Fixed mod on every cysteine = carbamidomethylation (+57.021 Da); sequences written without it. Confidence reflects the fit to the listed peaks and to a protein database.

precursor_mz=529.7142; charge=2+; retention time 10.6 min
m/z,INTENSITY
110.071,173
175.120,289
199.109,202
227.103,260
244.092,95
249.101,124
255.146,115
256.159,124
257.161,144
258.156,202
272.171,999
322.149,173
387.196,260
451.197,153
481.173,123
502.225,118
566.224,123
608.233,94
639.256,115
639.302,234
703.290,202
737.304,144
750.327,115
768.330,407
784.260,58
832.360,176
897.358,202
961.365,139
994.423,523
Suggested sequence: PEEHDEM(+15.99)R
Confidence: 99%
Alternatives: none found
PTMs: oxidation on M7 | Elemental formula: C41H63N13O18S | Error: +0.4 ppm | Explained intensity: 49% | Bond coverage: 7 of 7 | Observed mass: 1057.414 Da | Cleavage: one end was not made by the enzyme
Fragment matches:
| m/z | ion |
|---|---|
| 110.071 | immonium H |
| 175.120 | y1 |
| 199.109 | a2 |
| 227.103 | b2 |
| 258.156 | y2-CH4SO |
| 322.149 | y2 |
| 387.196 | y3-CH4SO |
| 451.197 | y3 |
| 502.225 | y4-CH4SO |
| 566.224 | y4 |
| 608.233 | b5 |
| 703.290 | y5 |
| 768.330 | y6-CH4SO |
| 897.358 | y7-CH4SO |
| 961.365 | y7 |

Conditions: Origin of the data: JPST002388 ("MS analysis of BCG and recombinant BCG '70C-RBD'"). The sample: organism: Mycobacterium bovis BCG; medium: Sauton medium; extract: SDS-PAGE gel band, in-gel trypsin digest. For digestion, trypsin was used. Recorded on TripleTOF 5600.